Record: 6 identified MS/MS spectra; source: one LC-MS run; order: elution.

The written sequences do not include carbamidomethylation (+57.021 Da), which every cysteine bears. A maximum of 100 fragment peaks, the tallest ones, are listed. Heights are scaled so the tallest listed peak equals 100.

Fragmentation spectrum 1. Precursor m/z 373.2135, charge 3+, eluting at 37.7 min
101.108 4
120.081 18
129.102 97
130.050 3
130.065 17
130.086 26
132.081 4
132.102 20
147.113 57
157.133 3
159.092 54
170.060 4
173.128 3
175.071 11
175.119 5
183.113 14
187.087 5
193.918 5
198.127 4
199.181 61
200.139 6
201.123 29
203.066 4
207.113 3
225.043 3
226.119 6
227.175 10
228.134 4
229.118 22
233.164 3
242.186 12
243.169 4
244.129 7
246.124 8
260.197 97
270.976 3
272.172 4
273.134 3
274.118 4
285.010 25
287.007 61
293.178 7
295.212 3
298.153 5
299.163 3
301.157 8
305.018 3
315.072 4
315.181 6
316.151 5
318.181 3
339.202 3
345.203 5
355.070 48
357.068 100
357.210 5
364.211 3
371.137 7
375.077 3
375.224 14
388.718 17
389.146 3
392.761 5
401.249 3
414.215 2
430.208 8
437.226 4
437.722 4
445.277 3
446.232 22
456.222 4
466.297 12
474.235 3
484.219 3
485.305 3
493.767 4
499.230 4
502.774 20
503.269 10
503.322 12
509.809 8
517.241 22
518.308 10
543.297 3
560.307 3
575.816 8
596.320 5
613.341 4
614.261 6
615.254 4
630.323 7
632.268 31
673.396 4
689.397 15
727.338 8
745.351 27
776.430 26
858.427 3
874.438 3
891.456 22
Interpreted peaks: y1 +K 147.113, y2 +L 260.197, y3 +D 375.224, y4 +K 503.322, y5 +W 689.397, y5++ 345.203, y6 +S 776.430, y6++ 388.718, y7 +D 891.456, y7++ 446.232, y8++ +L 502.774, b2 +LL 227.175, b7 858.427, y1-H2O 129.102, y1-NH3 130.086, y2-H2O 242.186, y2-NH3 243.169, y3-H2O 357.210, y4-H2O 485.305, y7-NH3 874.438, y7-H2O++ 437.226, y7-NH3++ 437.722, y8-H2O++ 493.767, a2 199.181, internal LDS 316.151, internal DSW-H2O 371.137, internal DSW 389.146, internal WKD 430.208, internal DSWK 517.241, imm. K 101.108, imm. W 159.092
Best hit: LLDSWKDLK, near certain
Mods: none
Precursor mass error: +0.7 ppm
Explained intensity: 48%
From protein: Histone-lysine N-methyltransferase SETD2 (SETD2, Q9BYW2)

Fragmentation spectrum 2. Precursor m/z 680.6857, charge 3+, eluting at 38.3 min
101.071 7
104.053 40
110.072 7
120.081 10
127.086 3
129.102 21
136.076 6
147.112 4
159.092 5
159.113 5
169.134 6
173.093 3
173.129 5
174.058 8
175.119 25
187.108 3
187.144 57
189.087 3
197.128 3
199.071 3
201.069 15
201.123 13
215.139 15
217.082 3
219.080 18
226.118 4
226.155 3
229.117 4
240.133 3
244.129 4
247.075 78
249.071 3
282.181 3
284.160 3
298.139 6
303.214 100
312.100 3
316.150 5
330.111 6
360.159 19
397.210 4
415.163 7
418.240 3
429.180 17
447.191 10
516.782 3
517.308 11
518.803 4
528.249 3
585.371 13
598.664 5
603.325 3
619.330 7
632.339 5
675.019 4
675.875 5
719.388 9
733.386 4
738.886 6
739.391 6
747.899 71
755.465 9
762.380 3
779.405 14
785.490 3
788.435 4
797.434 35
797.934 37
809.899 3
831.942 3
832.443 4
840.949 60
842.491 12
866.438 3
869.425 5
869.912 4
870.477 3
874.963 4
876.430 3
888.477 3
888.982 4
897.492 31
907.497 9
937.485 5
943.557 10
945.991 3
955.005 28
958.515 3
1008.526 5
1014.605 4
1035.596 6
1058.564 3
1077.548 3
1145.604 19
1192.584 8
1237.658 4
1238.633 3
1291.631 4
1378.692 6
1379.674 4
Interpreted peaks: y1 +R 175.119, y2 +K 303.214, y3 +D 418.240, y4 +V 517.308, y5 +D 632.339, y6 +F 779.405, y7 +K 907.497, y8 +K 1035.596, y10 +SD 1237.658, y10++ 619.330, y11++ +L 675.875, y12++ +S 719.388, y13++ +G 747.899, y14++ +V 797.434, y15++ +S 840.949, y16++ +L 897.492, y16+++ 598.664, y17++ +D 955.005, b2 +MD 247.075, b3 +L 360.159, b4 +S 447.191, b14++ 762.380, b16++ +VD 869.425, y13-NH3++ 739.391, y14-H2O++ 788.435, y15-H2O++ 831.942, y15-NH3++ 832.443, y16-NH3++ 888.982, y17-H2O++ 945.991, b4-H2O 429.180, b5-H2O 528.249, a2 219.080, internal SV-CO 159.113, internal LS-CO 173.129, internal SV 187.108, internal LS 201.123, internal DL 229.117, internal DK 244.129, internal DLS-H2O 298.139, internal DLS 316.150, imm. M 104.053, imm. F 120.081, y14++ 13C 797.934
Best hit: MDLSVGSLSDKKFDVDKR, near certain
Mods: none
Precursor mass error: -0.2 ppm
Explained intensity: 67%
From protein: Trinucleotide repeat-containing gene 6B protein (TNRC6B, Q9UPQ9)

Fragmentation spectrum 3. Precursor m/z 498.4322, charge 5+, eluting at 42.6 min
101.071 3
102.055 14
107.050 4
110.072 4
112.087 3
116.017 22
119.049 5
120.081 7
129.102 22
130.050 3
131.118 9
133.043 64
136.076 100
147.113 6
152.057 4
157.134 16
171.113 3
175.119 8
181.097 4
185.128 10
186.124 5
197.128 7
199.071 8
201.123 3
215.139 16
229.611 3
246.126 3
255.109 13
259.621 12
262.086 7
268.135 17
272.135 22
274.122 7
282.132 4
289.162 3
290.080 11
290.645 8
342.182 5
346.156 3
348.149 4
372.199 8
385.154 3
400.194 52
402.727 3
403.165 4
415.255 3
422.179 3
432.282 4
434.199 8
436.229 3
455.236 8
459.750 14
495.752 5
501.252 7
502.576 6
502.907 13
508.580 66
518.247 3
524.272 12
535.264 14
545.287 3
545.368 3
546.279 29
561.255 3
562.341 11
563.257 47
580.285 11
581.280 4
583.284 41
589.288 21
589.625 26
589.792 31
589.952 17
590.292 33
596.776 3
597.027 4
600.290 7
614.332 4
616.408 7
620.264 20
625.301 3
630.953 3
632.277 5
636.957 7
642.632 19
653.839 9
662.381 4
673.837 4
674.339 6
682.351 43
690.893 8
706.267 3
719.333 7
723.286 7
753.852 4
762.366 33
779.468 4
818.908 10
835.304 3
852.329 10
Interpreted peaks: y1 +R 175.119, y3 +CS 422.179, y6++ +LLR 402.727, y7++ +N 459.750, y8++ +E 524.272, y9++ +M 589.792, y10++ +K 653.839, y10+++ 436.229, y11++ +G 682.351, y11+++ 455.236, y12++ +C 762.366, y12+++ 508.580, y13++ +L 818.908, y13+++ 546.279, y14+++ +E 589.288, y15+++ +C 642.632, b2 +DR 272.135, b3 +Q 400.194, b4 +Y 563.257, b4++ 282.132, b5 +C 723.286, b6 +E 852.329, y4-NH3 561.255, y5-NH3 674.339, y9-NH3++ 581.280, y11-NH3++ 673.837, y12-NH3++ 753.852, b2-NH3 255.109, b5-NH3 706.267, b6-NH3 835.304, a3 372.199, a4 535.264, internal GK 186.124, internal LC-CO 246.126, internal CE-CO 262.086, internal LC 274.122, internal CE 290.080, internal CGK 346.156, internal CEL-H2O 385.154, internal CEL 403.165, imm. Q 101.071, imm. E 102.055, imm. R-NH3 112.087, imm. C(cam) 133.043, imm. Y 136.076, y14+++ 13C 589.625, y9++ 13C 590.292
Best hit: DRQYCELCGKMENLLRCSR, near certain
Mods: only the fixed ones
Precursor mass error: +0.3 ppm
Explained intensity: 65%
From protein: Egl nine homolog 1 (EGLN1, Q9GZT9)

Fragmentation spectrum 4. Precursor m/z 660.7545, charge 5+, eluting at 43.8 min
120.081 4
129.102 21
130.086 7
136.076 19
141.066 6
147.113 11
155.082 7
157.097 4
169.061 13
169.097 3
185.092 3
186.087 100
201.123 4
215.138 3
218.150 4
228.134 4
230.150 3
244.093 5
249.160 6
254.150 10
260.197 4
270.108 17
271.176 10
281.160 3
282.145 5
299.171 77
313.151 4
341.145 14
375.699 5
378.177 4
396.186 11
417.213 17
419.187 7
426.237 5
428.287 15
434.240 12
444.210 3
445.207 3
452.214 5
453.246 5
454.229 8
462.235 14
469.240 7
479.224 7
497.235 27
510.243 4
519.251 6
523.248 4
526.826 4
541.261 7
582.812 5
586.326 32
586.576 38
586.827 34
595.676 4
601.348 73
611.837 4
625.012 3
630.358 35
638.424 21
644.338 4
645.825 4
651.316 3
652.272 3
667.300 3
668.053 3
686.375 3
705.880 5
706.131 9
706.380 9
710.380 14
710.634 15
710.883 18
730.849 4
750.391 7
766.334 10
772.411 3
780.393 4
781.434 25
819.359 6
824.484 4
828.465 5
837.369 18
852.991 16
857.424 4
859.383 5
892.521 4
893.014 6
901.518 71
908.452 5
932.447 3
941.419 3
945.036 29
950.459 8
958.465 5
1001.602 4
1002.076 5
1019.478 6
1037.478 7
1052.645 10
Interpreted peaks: y1 +K 147.113, y2 +L 260.197, y4 +PA 428.287, y6 +PL 638.424, y10 1052.645, y10++ 526.826, y16++ 824.484, y17++ +G 852.991, y18++ +P 901.518, y18+++ 601.348, y19++ +S 945.036, y19+++ 630.358, y20+++ +L 668.053, y24+++ 781.434, b2 +AN 186.087, b3 +L 299.171, b4 +Y 462.235, b9 958.465, y1-H2O 129.102, y1-NH3 130.086, y18-H2O++ 892.521, b2-NH3 169.061, b3-H2O 281.160, b3-NH3 282.145, b4-NH3 445.207, a3 271.176, a4 434.240, internal PG 155.082, internal PS-CO 157.097, internal PA 169.097, internal PS 185.092, internal LS 201.123, internal NL 228.134, internal TK 230.150, internal GDA 244.093, internal PGD 270.108, internal NTP 313.151, internal PGDA 341.145, internal PPSN 396.186, internal PGDAL 454.229, internal PPSNT 497.235, internal PGDALS 541.261, imm. Y 136.076
Best hit: ANLYPPSNTPGDALSPGGGLRPN(+0.98)GQTKPLPALK, very likely
Mods: deamidation on N23
Precursor mass error: +1.6 ppm
Explained intensity: 63%
From protein: Egl nine homolog 1 (EGLN1, Q9GZT9)

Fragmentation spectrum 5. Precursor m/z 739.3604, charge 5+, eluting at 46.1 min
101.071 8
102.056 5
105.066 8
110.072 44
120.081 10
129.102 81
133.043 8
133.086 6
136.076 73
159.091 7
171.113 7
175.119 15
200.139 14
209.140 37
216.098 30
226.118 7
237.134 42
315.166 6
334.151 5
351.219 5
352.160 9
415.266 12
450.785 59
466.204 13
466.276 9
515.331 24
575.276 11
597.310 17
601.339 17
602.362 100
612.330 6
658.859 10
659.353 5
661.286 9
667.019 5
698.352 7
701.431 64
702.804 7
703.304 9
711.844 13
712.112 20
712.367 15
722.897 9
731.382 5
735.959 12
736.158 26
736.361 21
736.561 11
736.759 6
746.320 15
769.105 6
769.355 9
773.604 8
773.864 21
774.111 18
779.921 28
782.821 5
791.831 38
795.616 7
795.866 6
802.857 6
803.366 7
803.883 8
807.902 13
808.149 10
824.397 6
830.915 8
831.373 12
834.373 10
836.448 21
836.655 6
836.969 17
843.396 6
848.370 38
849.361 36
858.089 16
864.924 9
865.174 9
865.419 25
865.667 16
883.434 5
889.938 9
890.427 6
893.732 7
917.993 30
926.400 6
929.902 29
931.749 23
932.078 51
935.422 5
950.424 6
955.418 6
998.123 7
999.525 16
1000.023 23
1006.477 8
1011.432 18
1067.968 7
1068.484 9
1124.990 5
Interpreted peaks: y1 +R 175.119, y5 515.331, y6 +S 602.362, y7 +V 701.431, y7++ 351.219, y8++ +K 415.266, y9++ +A 450.785, y11++ +WD 601.339, y12++ +D 658.859, y13++ +K 722.897, y14++ +N 779.921, y16++ +YL 917.993, y16+++ 612.330, y17++ +Y 999.525, b2 +HV 237.134, b3 +D 352.160, b4 +N 466.204, b12++ 661.286, b14++ +TC 791.831, b15++ +I 848.370, b16++ +Y 929.902, b17++ +Y 1011.432, b18++ +L 1067.968, b19++ +N 1124.990, b21+++ +KD 831.373, b23+++ +WD 931.749, b24+++ +A 955.418, b25+++ +K 998.123, b3-H2O 334.151, b13-H2O++ 702.804, b13-NH3++ 703.304, b14-H2O++ 782.821, a2 209.140, precursor-NH3^5 735.959, internal GI 171.113, internal AK 200.139, internal DAK 315.166, imm. H 110.072, imm. C(cam) 133.043, imm. Y 136.076, imm. W 159.091, precursor-NH3^5 13C 736.158, precursor-NH3^5 13C2 736.361, precursor-NH3^5 13C3 736.561, b23+++ 13C 932.078, y17++ 13C 1000.023
Best hit: HVDNPNGDGRCVTCIYYLNKDWDAKVSGGILR, near certain
Mods: only the fixed ones
Precursor mass error: +0.9 ppm
Explained intensity: 61%
From protein: Egl nine homolog 1 (EGLN1, Q9GZT9)

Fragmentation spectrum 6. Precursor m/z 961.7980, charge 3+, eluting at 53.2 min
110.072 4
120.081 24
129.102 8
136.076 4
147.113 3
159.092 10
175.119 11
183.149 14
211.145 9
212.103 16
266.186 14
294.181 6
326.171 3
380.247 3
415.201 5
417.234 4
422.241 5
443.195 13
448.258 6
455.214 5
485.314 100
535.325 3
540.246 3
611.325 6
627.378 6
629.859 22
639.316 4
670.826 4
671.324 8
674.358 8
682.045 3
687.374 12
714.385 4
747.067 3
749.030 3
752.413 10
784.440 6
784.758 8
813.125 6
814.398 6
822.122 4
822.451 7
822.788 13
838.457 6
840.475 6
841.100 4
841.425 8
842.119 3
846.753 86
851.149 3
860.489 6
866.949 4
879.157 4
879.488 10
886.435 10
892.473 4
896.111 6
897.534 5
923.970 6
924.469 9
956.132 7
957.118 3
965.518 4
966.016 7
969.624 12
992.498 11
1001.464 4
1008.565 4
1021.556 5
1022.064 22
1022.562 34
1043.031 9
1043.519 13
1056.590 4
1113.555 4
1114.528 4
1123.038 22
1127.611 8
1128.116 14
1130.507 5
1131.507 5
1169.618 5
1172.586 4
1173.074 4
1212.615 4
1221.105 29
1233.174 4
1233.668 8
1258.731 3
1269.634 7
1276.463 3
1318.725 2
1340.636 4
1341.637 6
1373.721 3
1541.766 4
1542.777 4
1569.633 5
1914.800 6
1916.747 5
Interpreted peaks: y1 +R 175.119, y6++ 380.247, y8 +PI 969.624, y8++ 485.314, y11 +SSD 1258.731, y11++ 629.859, y12 +D 1373.721, y12++ 687.374, y15++ +MLD 866.949, y16++ +N 923.970, y17++ +H 992.498, y18++ +T 1043.031, y19++ +C 1123.038, y20++ +V 1172.586, y21++ +P 1221.105, y22++ +P 1269.634, y22+++ 846.753, b4 443.195, b5 +P 540.246, b6 +V 639.316, y19-NH3++ 1114.528, a4 415.201, precursor-NH3+++ 956.132, internal PPV 294.181, internal DPI 326.171, imm. H 110.072, imm. F 120.081, y16++ 13C 924.469
Best hit: (-17.03)-QSFPPVCTHNMLDDSSDPILTTIRR, near certain
Mods: cyclisation to pyroglutamate on the N-terminus
Precursor mass error: +1.1 ppm
Explained intensity: 47%
From protein: Glycogen [starch] synthase, muscle (GYS1, P13807)

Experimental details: Taxonomy: Homo sapiens. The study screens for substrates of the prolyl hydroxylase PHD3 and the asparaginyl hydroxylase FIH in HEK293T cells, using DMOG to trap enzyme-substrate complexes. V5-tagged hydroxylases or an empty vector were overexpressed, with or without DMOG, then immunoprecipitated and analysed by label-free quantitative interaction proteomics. Conditions of this sample: strain: HEK293T; medium: DMEM with 10% fetal calf serum and 2 mM glutamine; method: Q Exactive, HCD, label-free. Protease used: trypsin. Fragmentation = HCD.